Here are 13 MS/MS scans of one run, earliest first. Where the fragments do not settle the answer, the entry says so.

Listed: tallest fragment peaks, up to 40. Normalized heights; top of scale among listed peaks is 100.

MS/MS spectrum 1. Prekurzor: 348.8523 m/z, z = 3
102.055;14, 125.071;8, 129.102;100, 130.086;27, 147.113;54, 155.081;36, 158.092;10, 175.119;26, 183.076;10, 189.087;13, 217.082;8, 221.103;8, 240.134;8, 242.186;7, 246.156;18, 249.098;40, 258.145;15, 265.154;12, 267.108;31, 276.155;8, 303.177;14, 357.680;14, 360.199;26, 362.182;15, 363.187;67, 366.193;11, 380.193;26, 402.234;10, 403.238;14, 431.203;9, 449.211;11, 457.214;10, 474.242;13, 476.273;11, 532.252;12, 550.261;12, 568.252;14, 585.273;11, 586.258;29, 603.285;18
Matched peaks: 175.119 (y1 +R); 246.156 (y2 +A); 303.177 (y3 +G); 360.199 (y4 +G); 474.242 (y5 +N); 603.285 (y6 +E); 366.193 (y7²⁺ +K); 158.092 (y1-NH3); 457.214 (y5-NH3); 585.273 (y6-H2O); 586.258 (y6-NH3); 357.680 (y7-NH3²⁺); 183.076 (b2-H2O); 102.055 (a1)
Candidate: EALKENGGAR
Probability: 99%
Formula: C42H73N15O16
Calculated monoisotopic mass: 1043.5360 Da
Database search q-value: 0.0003

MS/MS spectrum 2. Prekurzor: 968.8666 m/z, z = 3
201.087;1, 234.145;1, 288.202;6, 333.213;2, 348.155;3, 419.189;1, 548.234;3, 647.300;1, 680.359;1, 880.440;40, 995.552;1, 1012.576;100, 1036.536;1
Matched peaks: 288.202 (y2 +IR); 1012.576 (b10); 995.552 (b10-NH3)
Candidate: LVSLDSGLLNSLGALTELQFHRNHIR with an M+1 precursor
Probability: 45%

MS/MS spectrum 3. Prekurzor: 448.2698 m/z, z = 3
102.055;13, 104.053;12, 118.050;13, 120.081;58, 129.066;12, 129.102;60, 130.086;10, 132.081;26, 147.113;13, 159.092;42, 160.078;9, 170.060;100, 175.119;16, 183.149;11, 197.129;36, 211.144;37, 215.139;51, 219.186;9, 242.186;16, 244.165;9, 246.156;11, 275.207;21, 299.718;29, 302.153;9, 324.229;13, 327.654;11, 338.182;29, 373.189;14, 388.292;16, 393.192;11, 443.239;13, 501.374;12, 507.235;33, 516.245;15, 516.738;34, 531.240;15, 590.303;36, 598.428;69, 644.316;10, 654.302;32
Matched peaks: 147.113 (y1 +K); 275.207 (y2 +K); 388.292 (y3 +I); 501.374 (y4 +L); 598.428 (y5 +P); 299.718 (y5²⁺); 531.240 (b4); 644.316 (b5 +L); 373.189 (b6²⁺ +T); 129.102 (y1-H2O); 130.086 (y1-NH3); 324.229 (int(PLI)); 102.055 (Imm-E)
Candidate: SK(cm)EQLTPLIKK
Probability: 70%

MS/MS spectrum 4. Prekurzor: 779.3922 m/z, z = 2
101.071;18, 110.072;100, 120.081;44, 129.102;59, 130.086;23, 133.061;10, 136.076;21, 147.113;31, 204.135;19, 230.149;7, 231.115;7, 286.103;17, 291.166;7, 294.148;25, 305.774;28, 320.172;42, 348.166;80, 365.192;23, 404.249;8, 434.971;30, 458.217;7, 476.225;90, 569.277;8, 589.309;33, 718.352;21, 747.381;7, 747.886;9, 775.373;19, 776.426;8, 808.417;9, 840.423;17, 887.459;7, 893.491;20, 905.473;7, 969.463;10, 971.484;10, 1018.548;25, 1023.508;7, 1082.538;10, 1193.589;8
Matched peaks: 147.113 (y1 +K); 294.148 (y2 +M(ox)); 569.277 (y4 +FQ); 840.423 (y7 +GLT); 969.463 (y8 +E); 1193.589 (y10 +Q(-nh3)L); 365.192 (b3 +LNH); 476.225 (b4 +Q(-nh3)); 589.309 (b5 +L); 718.352 (b6 +E); 775.373 (b7 +G); 129.102 (y1-H2O); 130.086 (y1-NH3); 230.149 (y2-CH4SO); 776.426 (y7-CH4SO); 905.473 (y8-CH4SO); 348.166 (b3-NH3); 458.217 (b4-H2O); 747.381 (a7); 101.071 (Imm-Q); 110.072 (Imm-H); 120.081 (Imm-F)
Candidate: LNHQ(-nh3)LEGLTFQM(ox)K
Probability: 50%
Other possibilities: LN(-nh3)HQLEGLTFQM(ox)K (20%)
Too few site-determining ions to place the modification firmly.

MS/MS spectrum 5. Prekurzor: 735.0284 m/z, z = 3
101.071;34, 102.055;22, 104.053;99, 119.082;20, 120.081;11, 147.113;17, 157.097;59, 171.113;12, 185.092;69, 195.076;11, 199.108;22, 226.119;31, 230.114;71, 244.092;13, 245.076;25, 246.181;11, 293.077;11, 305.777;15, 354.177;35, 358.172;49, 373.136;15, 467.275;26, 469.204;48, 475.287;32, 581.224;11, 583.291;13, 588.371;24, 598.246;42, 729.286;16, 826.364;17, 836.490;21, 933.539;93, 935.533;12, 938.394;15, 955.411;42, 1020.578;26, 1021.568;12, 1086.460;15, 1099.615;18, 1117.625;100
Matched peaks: 147.113 (y1 +K); 246.181 (y2 +V); 475.287 (y4 +TQ); 588.371 (y5 +L); 836.490 (y7 +TF); 933.539 (y8 +P); 467.275 (y8²⁺); 1020.578 (y9 +S); 1117.625 (y10 +P); 230.114 (b2 +TQ); 358.172 (b3 +Q); 826.364 (b7); 955.411 (b8 +E); 1086.460 (b9 +M); 1099.615 (y10-H2O); 938.394 (b8-NH3); 157.097 (int(PS-CO)); 171.113 (int(PT-CO)); 185.092 (int(PS)); 199.108 (int(PT)); 226.119 (int(QP)); 244.092 (int(QD)); 245.076 (int(DE)); 354.177 (int(QQP)); 373.136 (int(QDE)); 469.204 (int(PQQD)); 598.246 (int(PQQDE)); 729.286 (int(PQQDEM)); 101.071 (Imm-Q); 102.055 (Imm-E); 104.053 (Imm-M); 120.081 (Imm-F)
Candidate: TQQPQQDEMPSPTFLTQVK
Probability: 99%
Formula: C95H151N25O33S
Calculated monoisotopic mass: 2202.0627 Da
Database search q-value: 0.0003

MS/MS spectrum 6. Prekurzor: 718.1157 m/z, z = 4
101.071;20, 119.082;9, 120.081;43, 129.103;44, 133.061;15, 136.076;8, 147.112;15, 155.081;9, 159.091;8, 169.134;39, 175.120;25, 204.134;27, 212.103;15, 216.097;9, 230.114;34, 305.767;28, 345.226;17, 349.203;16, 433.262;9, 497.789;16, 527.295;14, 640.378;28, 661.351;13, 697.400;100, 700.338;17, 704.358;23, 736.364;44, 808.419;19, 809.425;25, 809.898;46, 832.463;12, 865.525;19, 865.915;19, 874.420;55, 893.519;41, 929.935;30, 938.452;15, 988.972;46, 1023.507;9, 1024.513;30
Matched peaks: 175.120 (y1 +R); 345.226 (y3 +GL); 704.358 (y6 +ETE); 832.463 (y7 +K); 736.364 (y12²⁺); 809.898 (y13²⁺ +F); 874.420 (y14²⁺ +E); 938.452 (y15²⁺ +Q); 988.972 (y16²⁺ +T); 527.295 (b4); 640.378 (b5 +L); 697.400 (b6 +G); 349.203 (b6²⁺); 893.519 (b8 +PV); 497.789 (b9²⁺ +T); 865.915 (y14-NH3²⁺); 929.935 (y15-NH3²⁺); 865.525 (a8); 155.081 (int(GP)); 212.103 (int(TQ-H2O)); 230.114 (int(TQ)); 101.071 (Imm-Q); 120.081 (Imm-F); 159.091 (Imm-W)
Candidate: LREQLGPVTQEFWD(-h2o)NLEKETEGLR
Probability: 55%
Other possibilities: LREQLGPVTQEFWDNLE(-h2o)KETEGLR (30%)
Too few site-determining ions to place the modification firmly.

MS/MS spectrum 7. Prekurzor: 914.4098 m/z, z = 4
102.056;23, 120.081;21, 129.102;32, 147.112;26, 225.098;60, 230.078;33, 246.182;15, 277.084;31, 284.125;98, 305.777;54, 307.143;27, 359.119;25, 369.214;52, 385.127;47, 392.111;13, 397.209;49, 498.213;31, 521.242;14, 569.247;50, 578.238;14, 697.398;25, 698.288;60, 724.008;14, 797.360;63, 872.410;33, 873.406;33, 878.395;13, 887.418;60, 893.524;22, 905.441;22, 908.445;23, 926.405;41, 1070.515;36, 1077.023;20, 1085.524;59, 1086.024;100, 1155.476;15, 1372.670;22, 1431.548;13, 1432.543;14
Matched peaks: 147.112 (y1 +K); 307.143 (y2 +C(cam)); 521.242 (y4 +DV); 225.098 (b2 +SH); 385.127 (b3 +C(cam)); 498.213 (b4 +I); 569.247 (b5 +A); 698.288 (b6 +E); 797.360 (b7 +V); 926.405 (b8 +E); 1155.476 (b10 +ND); 578.238 (b10²⁺); 1431.548 (b12 +EM(ox)); 129.102 (y1-H2O); 905.441 (y15-H2O²⁺); 284.125 (int(PAD)); 359.119 (int(END)); 369.214 (int(PSLA)); 392.111 (int(DEM(ox))); 397.209 (int(PADL)); 102.056 (Imm-E); 120.081 (Imm-F); 1432.543 (b12+i)
Candidate: SHC(cam)IAEVENDEM(ox)PADLPSLAADFVESK(hex)DVC(cam)K
Probability: 35%

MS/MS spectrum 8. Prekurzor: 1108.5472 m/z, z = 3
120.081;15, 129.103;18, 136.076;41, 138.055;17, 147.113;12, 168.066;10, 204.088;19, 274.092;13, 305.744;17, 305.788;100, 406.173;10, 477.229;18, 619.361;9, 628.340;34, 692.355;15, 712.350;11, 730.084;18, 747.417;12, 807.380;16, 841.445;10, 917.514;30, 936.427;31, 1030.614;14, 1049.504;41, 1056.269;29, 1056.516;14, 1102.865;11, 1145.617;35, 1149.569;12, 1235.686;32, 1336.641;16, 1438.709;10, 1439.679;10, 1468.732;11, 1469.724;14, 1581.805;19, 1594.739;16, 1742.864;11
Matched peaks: 147.113 (y1 +K); 477.229 (y4 +SNE); 692.355 (y6 +SK); 807.380 (y7 +D); 936.427 (y8 +E); 1049.504 (y9 +L); 1336.641 (y12 +STV); 712.350 (y13²⁺ +S); 1594.739 (y15 +GN); 619.361 (b5); 747.417 (b6 +Q); 917.514 (b8 +GL); 1030.614 (b9 +I); 1145.617 (b10 +D); 1468.732 (b12 +C(cam)Y); 1581.805 (b13 +L); 129.103 (y1-H2O); 406.173 (int(FGNS)); 120.081 (Imm-F); 136.076 (Imm-Y); 1469.724 (b12+i)
Candidate: SRVYLQGLIDC(cam)YLFGNSSTVLEDSKSNEK with an M+1 precursor
Probability: 98%
Formula: C144H228N38O50S
Calculated monoisotopic mass: 3321.6187 Da
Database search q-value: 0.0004

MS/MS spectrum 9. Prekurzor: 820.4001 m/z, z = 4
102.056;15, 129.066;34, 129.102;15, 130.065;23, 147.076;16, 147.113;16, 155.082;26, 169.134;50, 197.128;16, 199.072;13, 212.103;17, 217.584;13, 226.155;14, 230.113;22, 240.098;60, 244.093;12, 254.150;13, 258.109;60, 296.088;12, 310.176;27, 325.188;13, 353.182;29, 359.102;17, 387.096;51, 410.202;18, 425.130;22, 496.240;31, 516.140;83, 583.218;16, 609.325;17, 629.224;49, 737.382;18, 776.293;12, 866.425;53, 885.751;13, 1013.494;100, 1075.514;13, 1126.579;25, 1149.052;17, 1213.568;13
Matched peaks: 147.113 (y1 +K); 1075.514 (y17²⁺); 1149.052 (y18²⁺ +F); 1213.568 (y19²⁺ +E); 885.751 (y21³⁺ +TQ); 258.109 (b2 +EQ); 129.102 (y1-H2O); 240.098 (b2-H2O); 353.182 (b3-H2O); 410.202 (b4-H2O); 102.056 (a1); 230.113 (a2); 254.150 (int(GPV))
Candidate: EQLGPVTQEFWDNLEK(cam)ETEGLRQEMSK
Probability: 10%
Other possibilities: EQLGPVTQEFWDNLEKETEGLRQE(cam)MSK (5%); EQLGPVTQEFWDNLEKETE(cam)GLRQEMSK (5%); EQLGPVTQEFWDNLEKE(cam)TEGLRQEMSK (5%)
Too few site-determining ions to place the modification firmly.

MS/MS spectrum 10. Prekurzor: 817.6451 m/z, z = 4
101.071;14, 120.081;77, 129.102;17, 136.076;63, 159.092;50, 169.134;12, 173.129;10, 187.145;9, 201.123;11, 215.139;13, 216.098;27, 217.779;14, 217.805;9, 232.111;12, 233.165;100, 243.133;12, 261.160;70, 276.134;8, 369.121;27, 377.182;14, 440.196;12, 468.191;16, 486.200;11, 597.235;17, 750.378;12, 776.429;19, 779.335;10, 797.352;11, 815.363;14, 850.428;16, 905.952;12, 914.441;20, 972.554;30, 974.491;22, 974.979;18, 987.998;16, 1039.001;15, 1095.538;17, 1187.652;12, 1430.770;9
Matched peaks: 486.200 (b4); 815.363 (b7 +ESL); 914.441 (b8 +V); 129.102 (y1-H2O); 905.952 (y15-H2O²⁺); 369.121 (b3-H2O); 468.191 (b4-H2O); 597.235 (b5-H2O); 797.352 (b7-H2O); 377.182 (int(FQT)); 101.071 (Imm-Q); 120.081 (Imm-F); 136.076 (Imm-Y)
Candidate: EPC(cam)VESLVSQYFQTVTDYGKDLM(ox)EK(cm)VK
Probability: 20%
Other possibilities: EPC(cam)VESLVSQYFQTVTDYGK(cm)DLM(ox)EKVK (15%)
Too few site-determining ions to place the modification firmly.

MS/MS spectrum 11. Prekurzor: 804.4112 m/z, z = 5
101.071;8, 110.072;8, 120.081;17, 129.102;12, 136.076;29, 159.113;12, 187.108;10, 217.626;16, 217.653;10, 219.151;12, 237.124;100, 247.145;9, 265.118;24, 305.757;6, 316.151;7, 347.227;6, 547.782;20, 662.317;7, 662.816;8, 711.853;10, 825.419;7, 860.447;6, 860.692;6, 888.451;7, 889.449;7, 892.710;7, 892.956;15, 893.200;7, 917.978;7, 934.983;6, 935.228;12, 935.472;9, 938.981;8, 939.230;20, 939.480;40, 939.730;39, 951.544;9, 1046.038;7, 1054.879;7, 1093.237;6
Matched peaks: 547.782 (y9²⁺); 662.317 (y11²⁺ +NN(deam)); 711.853 (y12²⁺ +V); 825.419 (y14²⁺ +NL); 889.449 (y15²⁺ +Q); 938.981 (y16²⁺ +V); 1046.038 (y18²⁺ +TL); 1054.879 (y28³⁺); 265.118 (b2 +TY); 237.124 (a2); 159.113 (int(SV-CO)); 187.108 (int(SV)); 316.151 (int(SVE)); 101.071 (Imm-Q); 110.072 (Imm-H); 136.076 (Imm-Y); 662.816 (y11²⁺+i)
Candidate: TYSVEYLDSSKLAGYLHTLVQNLVNN(deam)GYVRDETVR
Probability: 80%
Other possibilities: TYSVEYLDSSKLAGYLHTLVQNLVN(deam)NGYVRDETVR (5%)
Too few site-determining ions to place the modification firmly.

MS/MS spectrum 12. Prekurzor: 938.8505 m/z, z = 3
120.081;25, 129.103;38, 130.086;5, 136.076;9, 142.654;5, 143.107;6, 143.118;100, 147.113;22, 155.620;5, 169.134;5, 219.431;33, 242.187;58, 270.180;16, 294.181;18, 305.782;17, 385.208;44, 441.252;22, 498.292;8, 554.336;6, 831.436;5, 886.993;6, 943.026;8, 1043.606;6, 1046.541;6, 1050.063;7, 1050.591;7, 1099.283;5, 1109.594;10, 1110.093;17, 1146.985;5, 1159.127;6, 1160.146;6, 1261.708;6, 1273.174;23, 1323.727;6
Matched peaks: 147.113 (y1 +K); 294.181 (y2 +F); 441.252 (y3 +F); 554.336 (y4 +I); 831.436 (y6 +NY); 1043.606 (y8 +LV); 1261.708 (y10 +FA); 1109.594 (y18²⁺); 1159.127 (y19²⁺ +V); 1273.174 (y21²⁺ +DL); 270.180 (b2 +(cam)-IV); 385.208 (b3 +D); 498.292 (b4 +L); 943.026 (b16²⁺); 129.103 (y1-H2O); 130.086 (y1-NH3); 143.118 (a1); 242.187 (a2); 120.081 (Imm-F); 136.076 (Imm-Y); 1110.093 (y18²⁺+i)
Candidate: (cam)-IVDLVKELDRDTVFALVNYIFFK
Probability: 70%

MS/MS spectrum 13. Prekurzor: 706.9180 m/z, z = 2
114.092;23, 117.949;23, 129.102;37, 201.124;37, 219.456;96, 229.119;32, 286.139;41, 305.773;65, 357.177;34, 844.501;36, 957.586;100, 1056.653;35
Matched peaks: 844.501 (y7); 957.586 (y8 +I); 1056.653 (y9 +V); 229.119 (b2 +DL); 286.139 (b3 +G); 357.177 (b4 +A); 201.124 (a2)
Candidate: DLGAVISLLLWGR
Probability: 90%
Formula: C66H109N17O17
Calculated monoisotopic mass: 1411.8187 Da
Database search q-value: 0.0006

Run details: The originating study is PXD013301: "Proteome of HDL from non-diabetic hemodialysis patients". The sample was sourced from Homo sapiens. The study characterises the protein composition of HDL particles isolated from plasma of non-diabetic hemodialysis patients and compares it with HDL from healthy potential kidney donors. Label-free quantification identifies HDL proteins that are more or less abundant in hemodialysis patients. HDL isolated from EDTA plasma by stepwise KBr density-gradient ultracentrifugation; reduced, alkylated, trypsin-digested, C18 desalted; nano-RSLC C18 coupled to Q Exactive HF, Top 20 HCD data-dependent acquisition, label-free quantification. Proteins were cut into peptides with trypsin.